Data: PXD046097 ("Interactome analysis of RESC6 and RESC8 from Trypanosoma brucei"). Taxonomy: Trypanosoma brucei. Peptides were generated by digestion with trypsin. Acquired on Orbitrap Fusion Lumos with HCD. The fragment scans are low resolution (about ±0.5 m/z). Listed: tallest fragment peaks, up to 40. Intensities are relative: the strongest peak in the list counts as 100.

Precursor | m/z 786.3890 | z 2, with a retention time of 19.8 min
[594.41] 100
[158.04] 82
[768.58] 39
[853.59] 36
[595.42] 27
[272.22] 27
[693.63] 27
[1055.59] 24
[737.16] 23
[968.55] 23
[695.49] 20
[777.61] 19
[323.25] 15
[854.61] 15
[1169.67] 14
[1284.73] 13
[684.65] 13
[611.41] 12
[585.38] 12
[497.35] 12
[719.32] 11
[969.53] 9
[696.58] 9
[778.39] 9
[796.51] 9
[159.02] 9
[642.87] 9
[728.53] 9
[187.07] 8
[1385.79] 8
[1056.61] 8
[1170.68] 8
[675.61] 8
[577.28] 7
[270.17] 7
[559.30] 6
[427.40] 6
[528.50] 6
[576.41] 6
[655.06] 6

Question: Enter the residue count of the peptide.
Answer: 15 amino acid residues.

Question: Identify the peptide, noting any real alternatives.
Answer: VSTDNSDGTTPPKPR 99%

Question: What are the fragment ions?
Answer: 272.22 y2 | 497.35 y4 | 594.41 y5 | 695.49 y6 | 796.51 y7 | 853.59 y8 | 427.40 y8(2+) | 968.55 y9 | 1055.59 y10 | 528.50 y10(2+) | 1169.67 y11 | 585.38 y11(2+) | 1284.73 y12 | 642.87 y12(2+) | 1385.79 y13 | 693.63 y13(2+) | 737.16 y14(2+) | 187.07 b2 | 719.32 b7 | 158.04 y1-NH3 | 270.17 b3-H2O | 777.61 precursor-H2O(2+) | 595.42 y5 13C | 696.58 y6 13C | 854.61 y8 13C | 969.53 y9 13C | 1056.61 y10 13C | 1170.68 y11 13C